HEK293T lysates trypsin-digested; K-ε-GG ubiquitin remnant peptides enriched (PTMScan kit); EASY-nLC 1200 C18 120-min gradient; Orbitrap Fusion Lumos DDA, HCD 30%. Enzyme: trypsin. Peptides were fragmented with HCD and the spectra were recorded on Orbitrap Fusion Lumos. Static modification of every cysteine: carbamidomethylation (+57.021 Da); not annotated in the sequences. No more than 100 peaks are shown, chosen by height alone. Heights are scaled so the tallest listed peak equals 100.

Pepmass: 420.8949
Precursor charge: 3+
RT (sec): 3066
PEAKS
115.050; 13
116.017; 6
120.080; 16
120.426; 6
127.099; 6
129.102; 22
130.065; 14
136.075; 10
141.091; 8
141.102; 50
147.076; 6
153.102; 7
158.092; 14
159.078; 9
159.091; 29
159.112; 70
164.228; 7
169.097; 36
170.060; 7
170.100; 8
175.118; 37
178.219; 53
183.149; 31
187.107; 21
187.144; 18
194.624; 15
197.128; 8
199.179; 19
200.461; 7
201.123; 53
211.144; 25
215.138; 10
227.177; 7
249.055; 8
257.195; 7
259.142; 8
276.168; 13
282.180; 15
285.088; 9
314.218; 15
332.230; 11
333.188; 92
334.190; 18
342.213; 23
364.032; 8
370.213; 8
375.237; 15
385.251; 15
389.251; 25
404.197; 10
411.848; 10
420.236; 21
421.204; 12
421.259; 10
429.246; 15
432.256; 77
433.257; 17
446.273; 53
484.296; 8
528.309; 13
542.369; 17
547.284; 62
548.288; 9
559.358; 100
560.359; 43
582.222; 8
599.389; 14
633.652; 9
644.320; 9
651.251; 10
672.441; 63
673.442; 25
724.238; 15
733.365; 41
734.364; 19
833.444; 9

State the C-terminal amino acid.
Arginine, i.e. R.

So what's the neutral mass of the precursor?
Neutral mass = 3 × (m/z − 1.00728) = 1259.663 Da.

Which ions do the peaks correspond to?
m/z 175.118: y1
m/z 276.168: y2
m/z 333.188: y3
m/z 432.256: y4
m/z 547.284: y5
m/z 733.365: y6
m/z 187.107: b2
m/z 429.246: b3
m/z 528.309: b4
m/z 158.092: y1-NH3
m/z 259.142: y2-NH3
m/z 169.097: b2-H2O
m/z 159.112: a2
m/z 159.091: W immonium
m/z 170.100: b2-H2O isotope
m/z 334.190: y3 isotope
m/z 433.257: y4 isotope
m/z 548.288: y5 isotope
m/z 734.364: y6 isotope

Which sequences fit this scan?
SVK[+114.0429]VWDVGTR
ID confidence: confident, 99%
Competing matches: none in contention

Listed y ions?
y1, y2, y3, y4, y5 and y6.

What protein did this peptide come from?
Superkiller complex protein 8 (SKIC8, Q9GZS3), residues 255 to 264.

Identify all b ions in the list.
b2, b3 and b4.

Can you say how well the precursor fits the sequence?
The computed m/z is 420.8947; the error is therefore +0.5 ppm.